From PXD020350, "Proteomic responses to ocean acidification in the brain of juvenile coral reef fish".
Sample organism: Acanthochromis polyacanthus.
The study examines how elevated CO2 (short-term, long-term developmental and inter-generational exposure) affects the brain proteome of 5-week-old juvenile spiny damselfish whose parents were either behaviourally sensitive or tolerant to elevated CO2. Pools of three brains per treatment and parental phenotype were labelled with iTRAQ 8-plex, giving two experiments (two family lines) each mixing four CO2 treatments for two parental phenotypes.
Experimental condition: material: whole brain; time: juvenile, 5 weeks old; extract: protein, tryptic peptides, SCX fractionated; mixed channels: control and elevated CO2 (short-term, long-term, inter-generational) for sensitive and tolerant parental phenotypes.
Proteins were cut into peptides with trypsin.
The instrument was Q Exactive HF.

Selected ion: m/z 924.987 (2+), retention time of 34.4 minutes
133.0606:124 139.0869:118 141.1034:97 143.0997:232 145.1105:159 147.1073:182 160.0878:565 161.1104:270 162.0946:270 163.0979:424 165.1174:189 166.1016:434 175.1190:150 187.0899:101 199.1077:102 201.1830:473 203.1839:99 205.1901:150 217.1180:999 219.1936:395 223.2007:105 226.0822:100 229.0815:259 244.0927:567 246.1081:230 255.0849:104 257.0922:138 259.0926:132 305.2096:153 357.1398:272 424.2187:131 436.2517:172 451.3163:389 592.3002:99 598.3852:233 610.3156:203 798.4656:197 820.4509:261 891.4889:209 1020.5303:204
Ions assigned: y2+ 217.1180; b1+ 436.2517; b3+ 610.3156; b5+ 820.4509; b6+ 891.4889; b7+ 1020.5303; y2-H2O+ 199.1077; b3-H2O+ 592.3002; tag ion 305.2096
Possible sequences:
- [iTRAQ8plex]-MSSPLAENANISLPT: 0.90
PTMs: an iTRAQ 8-plex tag on the N-terminus; Calculated mass: 1847.9606 Da; Cleavages seen: 6 of 14; Stretches of unproven order: P4-L5, N8-L13, P14-T15